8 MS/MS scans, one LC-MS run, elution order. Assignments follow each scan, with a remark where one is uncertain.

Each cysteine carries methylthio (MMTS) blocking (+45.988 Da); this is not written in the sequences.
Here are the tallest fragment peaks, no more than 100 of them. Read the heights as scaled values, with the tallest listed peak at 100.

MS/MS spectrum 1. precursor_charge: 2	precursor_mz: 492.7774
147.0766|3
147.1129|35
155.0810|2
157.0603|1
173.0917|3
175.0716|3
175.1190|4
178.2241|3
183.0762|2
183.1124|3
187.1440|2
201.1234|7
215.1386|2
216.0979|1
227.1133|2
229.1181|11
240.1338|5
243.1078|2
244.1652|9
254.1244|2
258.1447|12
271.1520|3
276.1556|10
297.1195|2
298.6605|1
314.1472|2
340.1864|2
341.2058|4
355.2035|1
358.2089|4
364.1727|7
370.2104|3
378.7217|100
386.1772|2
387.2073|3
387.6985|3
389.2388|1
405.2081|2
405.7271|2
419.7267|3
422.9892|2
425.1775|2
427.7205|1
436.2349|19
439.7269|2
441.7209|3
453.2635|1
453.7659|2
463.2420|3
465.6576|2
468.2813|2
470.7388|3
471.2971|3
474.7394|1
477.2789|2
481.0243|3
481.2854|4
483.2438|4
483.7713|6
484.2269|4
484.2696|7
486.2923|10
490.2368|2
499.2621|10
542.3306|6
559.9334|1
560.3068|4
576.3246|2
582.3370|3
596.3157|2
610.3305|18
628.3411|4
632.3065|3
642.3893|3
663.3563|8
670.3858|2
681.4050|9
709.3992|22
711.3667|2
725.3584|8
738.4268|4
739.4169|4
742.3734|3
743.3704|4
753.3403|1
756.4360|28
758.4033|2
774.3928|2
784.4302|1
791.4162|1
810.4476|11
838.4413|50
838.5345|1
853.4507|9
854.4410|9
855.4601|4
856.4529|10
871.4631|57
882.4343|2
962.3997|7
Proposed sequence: IDNRPLEK 99%
Modifications: none | Order not fixed by the main ion series: none
Peaks accounted for: 147.1129 is y_1 | 201.1234 is a_2 | 229.1181 is b_2 | 258.1447 is y_2-H2O | 271.1520 is internal NR | 276.1556 is y_2 | 298.6605 is b_5++ | 340.1864 is internal PLE | 355.2035 is b_6++ | 370.2104 is y_6-NH3++ | 378.7217 is y_6++ | 386.1772 is internal DNR | 389.2388 is y_3 | 419.7267 is b_7++ | 427.7205 is y_7-NH3++ | 436.2349 is y_7++ | 468.2813 is y_4-H2O | 481.2854 is internal NRPL | 483.7713 is precursor-H2O++ | 486.2923 is y_4 | 499.2621 is b_4 | 596.3157 is b_5 | 642.3893 is y_5 | 681.4050 is a_6 | 709.3992 is b_6 | 738.4268 is y_6-H2O | 739.4169 is y_6-NH3 | 756.4360 is y_6 | 810.4476 is a_7 | 838.4413 is b_7 | 853.4507 is y_7-H2O | 854.4410 is y_7-NH3 | 871.4631 is y_7

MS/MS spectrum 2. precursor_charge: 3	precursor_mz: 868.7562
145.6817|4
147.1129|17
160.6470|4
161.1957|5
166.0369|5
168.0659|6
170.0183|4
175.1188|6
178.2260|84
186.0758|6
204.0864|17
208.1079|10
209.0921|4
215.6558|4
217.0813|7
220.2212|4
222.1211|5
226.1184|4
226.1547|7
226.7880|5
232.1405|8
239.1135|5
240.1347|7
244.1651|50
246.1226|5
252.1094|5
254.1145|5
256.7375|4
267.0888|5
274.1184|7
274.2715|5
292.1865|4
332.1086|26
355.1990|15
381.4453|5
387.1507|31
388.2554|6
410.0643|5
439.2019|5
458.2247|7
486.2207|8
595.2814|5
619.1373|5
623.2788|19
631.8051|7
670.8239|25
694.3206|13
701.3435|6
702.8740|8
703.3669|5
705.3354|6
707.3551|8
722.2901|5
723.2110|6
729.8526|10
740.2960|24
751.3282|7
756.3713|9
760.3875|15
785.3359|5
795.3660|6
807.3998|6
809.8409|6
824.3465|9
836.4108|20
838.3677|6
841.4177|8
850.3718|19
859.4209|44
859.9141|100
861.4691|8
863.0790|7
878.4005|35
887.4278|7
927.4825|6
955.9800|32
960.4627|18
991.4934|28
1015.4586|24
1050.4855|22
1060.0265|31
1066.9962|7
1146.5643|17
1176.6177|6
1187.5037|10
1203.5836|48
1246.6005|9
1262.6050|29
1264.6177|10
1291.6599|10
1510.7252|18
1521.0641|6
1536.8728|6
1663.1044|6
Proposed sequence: PSSDVHAGLGELTHGSVETQETQPK 99%
Modifications: none | Order not fixed by the main ion series: S3-D4, L9-E11, L12-T13, S16-V17, T19-Q23
Peaks accounted for: 147.1129 is y_1 | 226.1547 is y_2-H2O | 244.1651 is y_2 | 254.1145 is b_3-H2O | 355.1990 is y_3-NH3 | 387.1507 is b_4 | 458.2247 is a_5 | 486.2207 is b_5 | 595.2814 is a_6 | 623.2788 is b_6 | 670.8239 is y_12++ | 694.3206 is b_7 | 701.3435 is b_14++ | 729.8526 is b_15++ | 751.3282 is b_8 | 807.3998 is y_23+++ | 836.4108 is y_24+++ | 863.0790 is precursor-NH3+++ | 887.4278 is b_18++ | 955.9800 is y_18++ | 960.4627 is y_8 | 991.4934 is y_19++ | 1050.4855 is b_11 | 1060.0265 is y_20++ | 1146.5643 is y_10 | 1203.5836 is y_11 | 1246.6005 is b_13-H2O | 1264.6177 is b_13

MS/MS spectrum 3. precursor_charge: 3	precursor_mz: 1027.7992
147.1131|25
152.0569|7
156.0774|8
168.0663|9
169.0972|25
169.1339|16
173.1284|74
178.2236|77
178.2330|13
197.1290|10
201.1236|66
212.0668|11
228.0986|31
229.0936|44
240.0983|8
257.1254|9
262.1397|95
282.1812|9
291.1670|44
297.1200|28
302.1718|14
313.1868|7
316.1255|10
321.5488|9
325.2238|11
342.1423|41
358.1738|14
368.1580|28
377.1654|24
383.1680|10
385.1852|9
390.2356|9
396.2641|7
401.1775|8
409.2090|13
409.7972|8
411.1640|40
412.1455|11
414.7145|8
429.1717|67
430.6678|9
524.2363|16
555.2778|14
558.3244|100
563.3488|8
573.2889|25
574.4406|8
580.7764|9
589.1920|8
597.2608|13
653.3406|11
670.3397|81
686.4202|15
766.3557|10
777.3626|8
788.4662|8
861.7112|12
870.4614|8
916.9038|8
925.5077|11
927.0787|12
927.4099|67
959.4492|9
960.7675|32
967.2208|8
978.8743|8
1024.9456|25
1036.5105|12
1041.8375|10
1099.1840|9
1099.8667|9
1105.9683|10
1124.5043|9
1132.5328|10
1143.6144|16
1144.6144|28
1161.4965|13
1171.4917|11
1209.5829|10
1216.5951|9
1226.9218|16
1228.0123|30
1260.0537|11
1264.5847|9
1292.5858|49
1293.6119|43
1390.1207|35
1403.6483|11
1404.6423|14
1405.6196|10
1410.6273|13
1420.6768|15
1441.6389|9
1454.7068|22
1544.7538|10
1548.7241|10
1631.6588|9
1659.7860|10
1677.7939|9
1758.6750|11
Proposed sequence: TVTPVKDEYEFDEDDEQDRVPPVDDK via the M+1 peak 90%
Modifications: none | Order not fixed by the main ion series: T1-V2, P4-K6, D7-E8, Y9-E13, D14-D18, R19-V20, P22-V23
Peaks accounted for: 147.1131 is y_1 | 173.1284 is a_2 | 201.1236 is b_2 | 262.1397 is y_2 | 302.1718 is b_3 | 325.2238 is internal PVK | 377.1654 is y_3 | 409.2090 is internal PPVD | 524.2363 is internal PPVDD | 555.2778 is y_5-H2O | 573.2889 is y_5 | 670.3397 is y_6 | 777.3626 is b_13++ | 870.4614 is b_8 | 925.5077 is y_8 | 927.0787 is y_23+++ | 927.4099 is y_23+++ 13C | 960.7675 is y_24+++ | 1105.9683 is y_18++ | 1161.4965 is y_19-H2O++ | 1228.0123 is y_20++ | 1292.5858 is b_11-NH3 | 1390.1207 is y_23++

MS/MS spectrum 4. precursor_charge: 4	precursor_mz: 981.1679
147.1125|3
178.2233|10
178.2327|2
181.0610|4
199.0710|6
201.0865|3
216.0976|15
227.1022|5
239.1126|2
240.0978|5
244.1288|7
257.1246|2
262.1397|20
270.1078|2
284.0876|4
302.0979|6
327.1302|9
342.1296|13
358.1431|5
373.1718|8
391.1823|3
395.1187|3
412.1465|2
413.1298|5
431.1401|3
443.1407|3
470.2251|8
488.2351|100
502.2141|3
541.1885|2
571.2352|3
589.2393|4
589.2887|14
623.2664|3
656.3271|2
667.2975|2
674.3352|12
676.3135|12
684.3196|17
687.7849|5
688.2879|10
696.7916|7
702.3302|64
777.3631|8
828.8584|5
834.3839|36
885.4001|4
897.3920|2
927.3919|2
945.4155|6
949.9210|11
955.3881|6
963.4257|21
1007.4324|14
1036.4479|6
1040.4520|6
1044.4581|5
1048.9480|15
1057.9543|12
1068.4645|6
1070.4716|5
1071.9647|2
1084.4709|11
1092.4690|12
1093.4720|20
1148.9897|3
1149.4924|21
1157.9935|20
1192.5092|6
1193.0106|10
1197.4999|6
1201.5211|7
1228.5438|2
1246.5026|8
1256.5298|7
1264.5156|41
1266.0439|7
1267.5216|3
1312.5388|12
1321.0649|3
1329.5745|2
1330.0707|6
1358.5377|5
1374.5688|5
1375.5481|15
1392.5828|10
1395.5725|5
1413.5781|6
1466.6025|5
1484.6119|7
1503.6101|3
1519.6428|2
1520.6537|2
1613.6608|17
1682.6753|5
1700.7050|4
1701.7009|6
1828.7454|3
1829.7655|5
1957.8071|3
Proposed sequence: KDEESIPMETEETHLEDTAESQQN(deam)GEEGTSTPEDK 90%
Modifications: deamidation on N24 | Order not fixed by the main ion series: K1-D2, P7-T13
Peaks accounted for: 147.1125 is y_1 | 201.0865 is internal AE | 216.0976 is internal SQ | 227.1022 is b_2-NH3 | 239.1126 is internal TH | 244.1288 is b_2 | 257.1246 is internal QQ | 262.1397 is y_2 | 284.0876 is internal N(deam)GE-H2O | 302.0979 is internal N(deam)GE | 342.1296 is internal PED | 358.1431 is internal PME | 373.1718 is b_3 | 391.1823 is y_3 | 431.1401 is internal N(deam)GEE | 470.2251 is y_4-H2O | 488.2351 is y_4 | 502.2141 is b_4 | 571.2352 is b_5-H2O | 589.2393 is b_5 | 589.2887 is y_5 | 674.3352 is a_6 | 676.3135 is y_6 | 684.3196 is b_6-H2O | 687.7849 is y_13-H2O++ | 696.7916 is y_13++ | 702.3302 is b_6 | 777.3631 is y_7 | 828.8584 is b_14++ | 834.3839 is y_8 | 885.4001 is b_15++ | 945.4155 is y_9-H2O | 949.9210 is b_16++ | 963.4257 is y_9 | 1007.4324 is b_17++ | 1048.9480 is b_18-H2O++ | 1057.9543 is b_18++ | 1084.4709 is b_19-H2O++ | 1092.4690 is y_10 | 1093.4720 is b_19++ | 1148.9897 is b_20-H2O++ | 1149.4924 is y_11 | 1157.9935 is b_20++ | 1192.5092 is b_21-H2O++ | 1193.0106 is b_21-NH3++ | 1201.5211 is b_21++ | 1246.5026 is y_12-H2O | 1256.5298 is b_22-H2O++ | 1264.5156 is y_12 | 1321.0649 is b_23-NH3++ | 1329.5745 is b_23++ | 1330.0707 is b_23++ 13C | 1374.5688 is y_13-H2O | 1375.5481 is y_13-NH3 | 1392.5828 is y_13 | 1503.6101 is y_14-NH3 | 1519.6428 is b_13 | 1520.6537 is b_13 13C | 1701.7009 is y_31-H2O++

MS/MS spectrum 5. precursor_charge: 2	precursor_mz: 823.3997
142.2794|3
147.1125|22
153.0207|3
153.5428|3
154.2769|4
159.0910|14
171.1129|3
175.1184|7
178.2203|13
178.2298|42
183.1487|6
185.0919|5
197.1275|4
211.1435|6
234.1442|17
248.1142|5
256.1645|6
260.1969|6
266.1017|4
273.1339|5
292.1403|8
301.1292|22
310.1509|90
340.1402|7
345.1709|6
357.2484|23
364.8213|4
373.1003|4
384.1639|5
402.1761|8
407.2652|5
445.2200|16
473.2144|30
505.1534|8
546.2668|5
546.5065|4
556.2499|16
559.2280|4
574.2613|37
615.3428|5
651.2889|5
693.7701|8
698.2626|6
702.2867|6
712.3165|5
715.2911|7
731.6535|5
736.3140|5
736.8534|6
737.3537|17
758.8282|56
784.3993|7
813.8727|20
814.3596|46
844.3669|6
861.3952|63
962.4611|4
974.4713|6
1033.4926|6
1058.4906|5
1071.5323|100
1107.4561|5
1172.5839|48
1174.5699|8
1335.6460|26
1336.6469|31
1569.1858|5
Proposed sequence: TAHYTPLPCGSNPLK via the M+1 peak 99%
Modifications: only the fixed ones | Order not fixed by the main ion series: T1-A2, P8-C9, G10-N12
Peaks accounted for: 147.1125 is y_1 | 183.1487 is internal PL-CO | 211.1435 is internal PL | 260.1969 is y_2 | 273.1339 is internal HY-CO | 292.1403 is b_3-H2O | 301.1292 is internal HY | 310.1509 is b_3 | 357.2484 is y_3 | 384.1639 is internal HYT-H2O | 402.1761 is internal HYT | 445.2200 is a_4 | 473.2144 is b_4 | 505.1534 is internal PCGSN | 546.2668 is a_5 | 556.2499 is b_5-H2O | 574.2613 is b_5 | 615.3428 is y_6 | 736.8534 is y_13++ | 737.3537 is y_13++ 13C | 784.3993 is b_7 | 844.3669 is y_8-NH3 | 861.3952 is y_8 | 974.4713 is y_9 | 1071.5323 is y_10 | 1172.5839 is y_11 | 1335.6460 is y_12 | 1336.6469 is y_12 13C

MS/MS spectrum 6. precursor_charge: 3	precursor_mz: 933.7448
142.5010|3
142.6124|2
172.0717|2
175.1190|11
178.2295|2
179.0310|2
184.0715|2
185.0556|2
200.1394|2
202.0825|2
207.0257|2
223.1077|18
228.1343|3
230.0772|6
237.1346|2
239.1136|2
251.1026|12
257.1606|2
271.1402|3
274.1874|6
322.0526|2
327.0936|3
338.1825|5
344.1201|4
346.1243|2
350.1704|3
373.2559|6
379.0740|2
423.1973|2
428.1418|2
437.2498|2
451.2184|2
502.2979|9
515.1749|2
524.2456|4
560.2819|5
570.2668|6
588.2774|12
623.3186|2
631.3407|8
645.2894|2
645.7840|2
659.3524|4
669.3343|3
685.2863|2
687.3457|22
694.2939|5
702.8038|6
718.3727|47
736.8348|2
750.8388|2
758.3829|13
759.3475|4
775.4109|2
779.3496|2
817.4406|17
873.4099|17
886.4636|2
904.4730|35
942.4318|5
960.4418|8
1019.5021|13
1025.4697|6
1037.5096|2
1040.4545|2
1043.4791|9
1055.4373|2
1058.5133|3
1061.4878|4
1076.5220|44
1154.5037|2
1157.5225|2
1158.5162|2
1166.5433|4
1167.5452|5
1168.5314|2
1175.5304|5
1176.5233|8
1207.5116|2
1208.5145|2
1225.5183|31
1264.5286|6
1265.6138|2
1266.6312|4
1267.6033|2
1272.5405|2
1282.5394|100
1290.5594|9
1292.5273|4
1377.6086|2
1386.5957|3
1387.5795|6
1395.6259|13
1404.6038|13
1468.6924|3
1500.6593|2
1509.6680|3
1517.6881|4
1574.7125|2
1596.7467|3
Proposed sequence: SYVTHVADSTNN(deam)NLGCGDSVSEEVVR 75%; or SYVTHVADSTN(deam)NNLGCGDSVSEEVVR 25%
The site of the modification is ambiguous.
Peaks accounted for, assuming the first: 175.1190 is y_1 | 179.0310 is internal GC-CO | 200.1394 is internal NL-CO | 202.0825 is internal NN(deam)-CO | 207.0257 is internal GC | 223.1077 is a_2 | 228.1343 is internal NL | 230.0772 is internal NN(deam) | 237.1346 is internal HV | 239.1136 is internal TH | 251.1026 is b_2 | 257.1606 is y_2-NH3 | 274.1874 is y_2 | 322.0526 is internal CGD | 338.1825 is internal VTH | 344.1201 is internal NN(deam)N | 346.1243 is internal SEE | 350.1704 is b_3 | 373.2559 is y_3 | 379.0740 is internal GCGD | 423.1973 is internal HVAD | 437.2498 is internal VTHV | 451.2184 is b_4 | 502.2979 is y_4 | 560.2819 is a_5 | 570.2668 is b_5-H2O | 588.2774 is b_5 | 631.3407 is y_5 | 645.7840 is b_12++ | 659.3524 is a_6 | 669.3343 is b_6-H2O | 687.3457 is b_6 | 694.2939 is b_13-NH3++ | 702.8038 is b_13++ | 718.3727 is y_6 | 750.8388 is b_14-NH3++ | 758.3829 is b_7 | 759.3475 is b_14++ | 779.3496 is b_15-NH3++ | 817.4406 is y_7 | 873.4099 is b_8 | 886.4636 is y_8-H2O | 904.4730 is y_8 | 942.4318 is b_9-H2O | 960.4418 is b_9 | 1019.5021 is y_9 | 1043.4791 is b_10-H2O | 1058.5133 is y_10-H2O | 1061.4878 is b_10 | 1076.5220 is y_10 | 1157.5225 is b_11-H2O | 1158.5162 is b_11-NH3 | 1175.5304 is b_11 | 1207.5116 is y_11-H2O | 1208.5145 is y_11-H2O 13C | 1225.5183 is y_11 | 1264.5286 is y_12-H2O | 1272.5405 is b_12-H2O | 1282.5394 is y_12 | 1290.5594 is b_12 | 1377.6086 is y_13-H2O | 1386.5957 is b_13-H2O | 1387.5795 is b_13-NH3 | 1395.6259 is y_13 | 1404.6038 is b_13 | 1500.6593 is b_14-NH3 | 1509.6680 is y_14 | 1517.6881 is b_14 | 1574.7125 is b_15

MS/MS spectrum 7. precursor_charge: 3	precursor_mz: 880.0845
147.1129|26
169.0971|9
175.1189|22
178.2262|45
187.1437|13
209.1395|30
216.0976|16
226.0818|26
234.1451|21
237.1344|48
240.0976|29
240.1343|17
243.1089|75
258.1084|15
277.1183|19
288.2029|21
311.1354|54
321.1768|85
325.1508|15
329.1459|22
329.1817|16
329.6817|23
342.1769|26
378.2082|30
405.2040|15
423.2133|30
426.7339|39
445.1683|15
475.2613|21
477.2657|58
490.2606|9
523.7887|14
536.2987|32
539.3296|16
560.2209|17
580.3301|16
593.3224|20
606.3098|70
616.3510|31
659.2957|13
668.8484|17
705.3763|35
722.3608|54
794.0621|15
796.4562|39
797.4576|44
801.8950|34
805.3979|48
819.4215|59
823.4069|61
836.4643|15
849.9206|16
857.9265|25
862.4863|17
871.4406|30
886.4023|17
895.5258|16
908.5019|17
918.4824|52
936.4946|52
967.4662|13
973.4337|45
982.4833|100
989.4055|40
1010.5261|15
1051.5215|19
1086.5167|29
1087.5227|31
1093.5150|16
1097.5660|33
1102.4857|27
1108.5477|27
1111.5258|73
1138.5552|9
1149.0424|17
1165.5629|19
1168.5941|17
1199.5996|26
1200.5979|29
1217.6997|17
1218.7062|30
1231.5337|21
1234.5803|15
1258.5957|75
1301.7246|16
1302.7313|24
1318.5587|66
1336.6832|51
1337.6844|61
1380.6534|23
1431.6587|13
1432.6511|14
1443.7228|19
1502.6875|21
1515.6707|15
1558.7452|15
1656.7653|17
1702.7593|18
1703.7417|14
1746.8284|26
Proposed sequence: HVWLGETIN(deam)GGSQFEYNVEGVSSK 99%
Modifications: deamidation on N9 | Order not fixed by the main ion series: H1-V2, S12-Q13, G20-V21
Peaks accounted for: 147.1129 is y_1 | 209.1395 is a_2 | 216.0976 is internal SQ | 234.1451 is y_2 | 237.1344 is b_2 | 277.1183 is internal FE | 321.1768 is y_3 | 405.2040 is b_3-H2O | 423.2133 is b_3 | 477.2657 is y_5 | 536.2987 is b_4 | 593.3224 is b_5 | 606.3098 is y_6 | 705.3763 is y_7 | 722.3608 is b_6 | 805.3979 is b_7-H2O | 819.4215 is y_8 | 823.4069 is b_7 | 908.5019 is a_8 | 918.4824 is b_8-H2O | 936.4946 is b_8 | 982.4833 is y_9 | 1051.5215 is b_9 | 1093.5150 is y_10-H2O | 1108.5477 is b_10 | 1111.5258 is y_10 | 1165.5629 is b_11 | 1234.5803 is b_12-H2O | 1258.5957 is y_11 | 1380.6534 is b_13 | 1656.7653 is b_15 | 1702.7593 is y_16

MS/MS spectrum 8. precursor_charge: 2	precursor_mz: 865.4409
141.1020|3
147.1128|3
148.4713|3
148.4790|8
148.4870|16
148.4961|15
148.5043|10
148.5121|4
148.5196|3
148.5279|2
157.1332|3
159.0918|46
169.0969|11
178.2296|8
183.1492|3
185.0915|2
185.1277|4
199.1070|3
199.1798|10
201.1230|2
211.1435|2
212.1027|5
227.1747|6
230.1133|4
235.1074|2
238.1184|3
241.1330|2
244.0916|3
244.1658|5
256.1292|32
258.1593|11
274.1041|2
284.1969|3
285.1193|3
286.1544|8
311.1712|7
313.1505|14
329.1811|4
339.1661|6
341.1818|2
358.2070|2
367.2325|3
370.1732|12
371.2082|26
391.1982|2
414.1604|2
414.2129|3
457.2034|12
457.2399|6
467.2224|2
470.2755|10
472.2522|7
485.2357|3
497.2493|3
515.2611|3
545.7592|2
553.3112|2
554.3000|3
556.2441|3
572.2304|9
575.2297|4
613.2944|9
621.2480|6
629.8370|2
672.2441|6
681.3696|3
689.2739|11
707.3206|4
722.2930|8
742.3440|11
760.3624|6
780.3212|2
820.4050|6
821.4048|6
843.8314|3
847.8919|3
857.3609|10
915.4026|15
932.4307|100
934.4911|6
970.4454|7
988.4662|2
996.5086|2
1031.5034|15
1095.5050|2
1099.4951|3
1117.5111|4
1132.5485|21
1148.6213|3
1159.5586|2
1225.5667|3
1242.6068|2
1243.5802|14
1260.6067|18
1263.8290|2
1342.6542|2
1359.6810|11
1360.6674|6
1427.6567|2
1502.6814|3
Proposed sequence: AIWVQTVPLTCNNPK 99%
Modifications: only the fixed ones | Order not fixed by the main ion series: A1-I2, P8-L9
Peaks accounted for: 147.1128 is y_1 | 157.1332 is a_2 | 159.0918 is immonium W | 183.1492 is internal PL-CO | 185.1277 is b_2 | 201.1230 is internal TV | 211.1435 is internal PL | 212.1027 is internal NP | 230.1133 is internal QT | 244.1658 is y_2 | 258.1593 is internal WV-CO | 286.1544 is internal WV | 311.1712 is internal VQT-H2O | 329.1811 is internal VQT | 341.1818 is y_3-NH3 | 358.2070 is y_3 | 371.2082 is b_3 | 414.2129 is internal WVQ | 470.2755 is b_4 | 472.2522 is y_4 | 515.2611 is internal WVQT | 575.2297 is internal PLTCN | 621.2480 is y_5 | 681.3696 is b_6-H2O | 689.2739 is internal PLTCNN | 722.2930 is y_6 | 821.4048 is y_14-NH3++ | 915.4026 is y_8-NH3 | 932.4307 is y_8 | 1031.5034 is y_9 | 1132.5485 is y_10 | 1242.6068 is y_11-H2O | 1243.5802 is y_11-NH3 | 1260.6067 is y_11 | 1342.6542 is y_12-NH3 | 1359.6810 is y_12

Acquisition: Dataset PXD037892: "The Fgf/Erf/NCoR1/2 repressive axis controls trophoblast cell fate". The sample derives from Mus musculus. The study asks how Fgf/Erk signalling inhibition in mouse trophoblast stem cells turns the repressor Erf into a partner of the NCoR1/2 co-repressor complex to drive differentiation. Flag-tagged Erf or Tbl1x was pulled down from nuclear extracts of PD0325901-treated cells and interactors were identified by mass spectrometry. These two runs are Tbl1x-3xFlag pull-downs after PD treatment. Conditions of this sample: strain: TSGFP trophoblast stem cell line; material: trophoblast stem cells; genotype: Tbl1x-3xFlag overexpression; treatment: PD0325901; dose: 3 µM; extract: anti-FLAG co-immunoprecipitation of nuclear extract, on-bead digest; method: Orbitrap Fusion Lumos. Protein cleavage by trypsin. The spectra were recorded with HCD fragmentation.